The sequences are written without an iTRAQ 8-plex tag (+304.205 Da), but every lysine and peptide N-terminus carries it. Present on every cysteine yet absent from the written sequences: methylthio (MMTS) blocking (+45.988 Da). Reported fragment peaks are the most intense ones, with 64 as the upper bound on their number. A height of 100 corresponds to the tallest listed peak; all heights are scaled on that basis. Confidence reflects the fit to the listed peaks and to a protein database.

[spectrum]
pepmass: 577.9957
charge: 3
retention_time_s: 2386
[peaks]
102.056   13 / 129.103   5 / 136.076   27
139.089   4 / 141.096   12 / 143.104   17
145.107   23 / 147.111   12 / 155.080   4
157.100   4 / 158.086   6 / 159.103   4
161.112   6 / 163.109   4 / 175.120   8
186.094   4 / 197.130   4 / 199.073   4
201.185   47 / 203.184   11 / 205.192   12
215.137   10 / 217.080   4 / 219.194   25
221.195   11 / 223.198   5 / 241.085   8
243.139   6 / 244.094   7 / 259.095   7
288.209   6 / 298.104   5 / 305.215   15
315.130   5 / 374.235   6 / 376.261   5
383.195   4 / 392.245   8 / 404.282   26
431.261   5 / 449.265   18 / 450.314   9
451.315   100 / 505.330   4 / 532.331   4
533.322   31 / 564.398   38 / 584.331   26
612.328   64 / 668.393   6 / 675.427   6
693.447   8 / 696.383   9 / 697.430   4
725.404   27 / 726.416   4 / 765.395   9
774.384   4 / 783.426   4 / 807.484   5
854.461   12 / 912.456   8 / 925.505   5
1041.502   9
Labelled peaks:
Imm-E 102.056
Imm-Y 136.076
int. NE 244.094
whole tag 305.215
int. EAN 315.130
b(1) 392.245
b(2)-H2O 431.261
b(2) 449.265
y(1) 451.315
y(2) 564.398
a(3) 584.331
b(3) 612.328
y(3)-H2O 675.427
y(3) 693.447
b(4) 725.404
y(4) 807.484
b(5) 854.461
b(6) 925.505
Suggested sequence: SGYIEANELK
Assignment confidence: 99%
Other contenders: none
Mods: only the fixed ones; Formula: C63[13C]14H126N18[15N]2O24; Precursor mass error: -0.7 ppm; Explained intensity: 48%; Cleavages seen: 9 of 9; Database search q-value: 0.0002; Organism: Homo sapiens; Measured neutral mass: 1730.965 Da; Order not shown by the fragments: none

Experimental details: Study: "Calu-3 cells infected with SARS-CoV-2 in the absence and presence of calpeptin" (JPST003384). The origin of the sample is Homo sapiens. Recorded for this sample: strain: Calu-3; material: cells. The protease here was trypsin. Mass spectrometer used: TripleTOF 5600.